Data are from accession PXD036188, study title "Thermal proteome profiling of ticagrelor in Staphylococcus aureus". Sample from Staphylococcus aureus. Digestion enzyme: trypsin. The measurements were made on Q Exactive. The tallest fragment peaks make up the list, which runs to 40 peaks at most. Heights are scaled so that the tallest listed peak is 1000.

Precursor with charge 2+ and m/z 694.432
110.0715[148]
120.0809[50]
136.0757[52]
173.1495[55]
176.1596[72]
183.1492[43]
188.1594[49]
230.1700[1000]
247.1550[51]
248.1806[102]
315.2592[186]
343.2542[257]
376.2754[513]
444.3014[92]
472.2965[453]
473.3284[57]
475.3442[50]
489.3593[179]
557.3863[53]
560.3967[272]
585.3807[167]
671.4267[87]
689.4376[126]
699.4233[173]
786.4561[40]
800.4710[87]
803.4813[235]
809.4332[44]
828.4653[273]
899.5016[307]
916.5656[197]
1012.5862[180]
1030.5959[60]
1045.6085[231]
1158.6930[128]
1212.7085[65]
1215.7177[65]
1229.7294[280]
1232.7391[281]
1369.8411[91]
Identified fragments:
  230.17 intact tag
  315.26 a1
  343.25 b1
  376.28 y1
  444.30 a2
  472.30 b2
  489.36 y2
  557.39 a3
  560.40 y3
  585.38 b3
  671.43 y4-H2O
  689.44 y4
  699.42 b4
  786.46 y5-NH3
  800.47 a5
  803.48 y5
  828.47 b5
  899.50 b6
  916.57 y6
  1012.59 b7
  1045.61 y7
Sequence: (+229.16)-LELNEALK(+229.16)
Conf.: secure, 99%
Chemical formula: C57[13C]8H112N12[15N]2O18
Matched intensity: 75%
Cleavages seen: 7 of 7
Source protein: Ribonuclease HII (rnhB, P66675)
Location: 117-124
Organism: Staphylococcus aureus